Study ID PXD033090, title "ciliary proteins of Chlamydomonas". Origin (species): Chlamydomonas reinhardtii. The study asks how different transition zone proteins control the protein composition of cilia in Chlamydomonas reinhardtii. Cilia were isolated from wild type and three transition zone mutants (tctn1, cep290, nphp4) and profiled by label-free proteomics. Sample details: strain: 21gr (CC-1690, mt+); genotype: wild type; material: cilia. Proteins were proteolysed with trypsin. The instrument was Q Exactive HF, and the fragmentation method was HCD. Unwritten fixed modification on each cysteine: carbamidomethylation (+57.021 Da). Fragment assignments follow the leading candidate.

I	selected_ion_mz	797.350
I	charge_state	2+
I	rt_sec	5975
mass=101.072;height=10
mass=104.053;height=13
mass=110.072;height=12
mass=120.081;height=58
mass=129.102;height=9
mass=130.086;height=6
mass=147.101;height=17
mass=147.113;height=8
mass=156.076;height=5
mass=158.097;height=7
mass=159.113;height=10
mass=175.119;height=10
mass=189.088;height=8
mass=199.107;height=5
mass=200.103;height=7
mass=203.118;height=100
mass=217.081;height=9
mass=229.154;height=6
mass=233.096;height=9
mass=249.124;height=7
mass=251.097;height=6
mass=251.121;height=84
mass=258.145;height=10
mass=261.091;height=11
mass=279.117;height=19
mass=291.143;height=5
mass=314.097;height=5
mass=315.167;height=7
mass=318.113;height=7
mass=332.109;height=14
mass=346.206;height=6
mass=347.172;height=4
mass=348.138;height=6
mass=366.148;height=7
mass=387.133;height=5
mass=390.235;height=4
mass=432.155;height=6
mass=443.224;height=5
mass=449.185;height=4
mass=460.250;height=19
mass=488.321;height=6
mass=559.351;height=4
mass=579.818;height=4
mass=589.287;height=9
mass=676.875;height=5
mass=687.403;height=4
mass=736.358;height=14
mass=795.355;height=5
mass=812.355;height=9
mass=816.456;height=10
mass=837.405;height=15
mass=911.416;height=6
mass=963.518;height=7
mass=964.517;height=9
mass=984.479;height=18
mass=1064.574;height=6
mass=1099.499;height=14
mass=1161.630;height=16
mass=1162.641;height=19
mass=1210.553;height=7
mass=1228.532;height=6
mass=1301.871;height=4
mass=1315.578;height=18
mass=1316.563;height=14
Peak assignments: 147.113 = y1; 346.206 = y3; 460.250 = y4; 589.287 = y5; 736.358 = y6; 837.405 = y7; 984.479 = y8; 1099.499 = y9; 1228.532 = y10; 1315.578 = y11; 279.117 = b2; 366.148 = b3; 129.102 = y1-H2O; 130.086 = y1-NH3; 258.145 = y2-NH3; 443.224 = y4-NH3; 1210.553 = y10-H2O; 348.138 = b3-H2O; 251.121 = a2; 189.088 = internal SE-CO; 200.103 = internal AQ; 217.081 = internal SE; 249.124 = internal FT; 314.097 = internal SED-H2O; 332.109 = internal SED; 101.072 = imm. Q; 104.053 = imm. M; 120.081 = imm. F
First choice: FMSEDFTFENAQK
Conf.: almost certain
Next best: none
Modifications: none
Cleavages seen: 10 of 12
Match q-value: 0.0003
Peptide ends: one end was not made by the enzyme